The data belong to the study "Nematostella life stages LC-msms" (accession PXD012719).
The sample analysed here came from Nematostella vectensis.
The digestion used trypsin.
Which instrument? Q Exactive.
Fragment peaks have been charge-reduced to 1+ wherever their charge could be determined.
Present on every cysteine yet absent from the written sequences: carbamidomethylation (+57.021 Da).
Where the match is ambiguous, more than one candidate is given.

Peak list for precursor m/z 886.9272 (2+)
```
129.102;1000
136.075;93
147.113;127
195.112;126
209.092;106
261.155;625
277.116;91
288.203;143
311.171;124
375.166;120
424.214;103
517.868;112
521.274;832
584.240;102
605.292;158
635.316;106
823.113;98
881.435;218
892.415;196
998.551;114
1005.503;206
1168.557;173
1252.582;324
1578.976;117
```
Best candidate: KAEFEYIEQNPYNK
Conf.: almost certain, 99%
Modifications: none
Chemical formula: C81H117N19O26
Share of listed intensity explained: 83%
Bond coverage: 8 of 13
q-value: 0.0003
Protein match: Glutathione S-transferase omega (NEMVEDRAFT_v1g83876, A7RJG9)
Organism: Nematostella vectensis
Stretches of unproven order: K1-E5, E8-Q9
Ion assignments: 129.10 y(1)-H2O, 136.08 Imm-Y, 147.11 y(1), 261.16 y(2), 277.12 internal EF, 311.17 b(3)-H2O, 375.17 internal NPY, 424.21 y(3), 521.27 y(4), 605.29 b(5), 635.32 y(5), 881.44 b(7), 892.42 y(7), 1005.50 y(8), 1168.56 y(9), 1252.58 b(10)